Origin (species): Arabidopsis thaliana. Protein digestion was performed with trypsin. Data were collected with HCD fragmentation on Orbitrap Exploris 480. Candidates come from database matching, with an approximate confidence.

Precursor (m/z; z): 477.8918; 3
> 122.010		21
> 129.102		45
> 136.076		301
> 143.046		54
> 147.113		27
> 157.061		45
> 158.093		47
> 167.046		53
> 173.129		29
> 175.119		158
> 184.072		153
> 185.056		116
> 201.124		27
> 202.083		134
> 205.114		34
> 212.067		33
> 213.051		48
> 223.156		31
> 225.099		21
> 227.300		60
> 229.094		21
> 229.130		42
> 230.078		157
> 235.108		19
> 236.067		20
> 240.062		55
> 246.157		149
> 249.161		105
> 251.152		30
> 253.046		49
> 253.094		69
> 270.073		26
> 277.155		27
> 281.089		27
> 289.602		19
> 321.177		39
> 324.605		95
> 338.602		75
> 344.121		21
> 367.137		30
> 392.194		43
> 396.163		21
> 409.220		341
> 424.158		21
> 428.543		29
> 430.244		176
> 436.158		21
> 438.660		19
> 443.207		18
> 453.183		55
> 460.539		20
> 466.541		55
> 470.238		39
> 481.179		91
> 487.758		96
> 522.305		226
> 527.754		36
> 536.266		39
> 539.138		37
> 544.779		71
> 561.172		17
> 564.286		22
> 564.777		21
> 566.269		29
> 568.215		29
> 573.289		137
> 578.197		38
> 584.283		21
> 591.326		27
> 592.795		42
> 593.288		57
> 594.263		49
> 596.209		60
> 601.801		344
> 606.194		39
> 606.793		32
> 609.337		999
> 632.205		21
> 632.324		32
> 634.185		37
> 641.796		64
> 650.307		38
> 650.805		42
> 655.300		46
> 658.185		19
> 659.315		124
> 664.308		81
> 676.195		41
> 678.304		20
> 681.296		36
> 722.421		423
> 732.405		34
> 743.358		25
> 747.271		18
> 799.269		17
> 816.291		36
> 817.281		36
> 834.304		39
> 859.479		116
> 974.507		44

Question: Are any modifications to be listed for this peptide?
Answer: No, nothing to report.

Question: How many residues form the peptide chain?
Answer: Number of residues: 13.

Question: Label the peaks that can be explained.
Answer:
y5	609.34
y6	722.42
y11^2+	601.80
y3	409.22
imm. Y	136.08
y4	522.31
y7^2+	430.24
y1	175.12
b2	230.08
y2	246.16
y10^2+	573.29
a2	202.08
y12^2+	659.32
y7	859.48
int LY-CO	249.16
y8^2+	487.76
y9^2+	544.78
int DH	253.09
y11-NH3^2+	593.29
b2-NH3	213.05
y1-NH3	158.09
y8	974.51
y3-NH3	392.19
y11-H2O^2+	592.80
y12-NH3^2+	650.81
y2-NH3	229.13
y9-NH3^2+	536.27
y12-H2O^2+	650.31
y3^2+	205.11
b2-H2O	212.07
int HI-CO	223.16
int NDH	367.14
int HI	251.15
int IS-CO	173.13
int LY	277.16
int IS	201.12
y5-H2O	591.33
b3-NH3	270.07
y10-H2O^2+	564.29
y10-NH3^2+	564.78
b4	344.12
int GNDH	424.16
int GGN	229.09
int DH-CO	225.10
int YA	235.11

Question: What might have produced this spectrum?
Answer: NDGGNDHISLYAR [99%]

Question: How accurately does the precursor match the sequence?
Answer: The m/z calculates to 477.8919, so the error is -0.2 ppm.

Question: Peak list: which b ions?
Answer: b2 and b4.

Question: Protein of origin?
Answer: TRAF-like family protein (At5g26280, A0A1P8BA53), residues 121 to 133 (other genes whose proteins hold it: 3).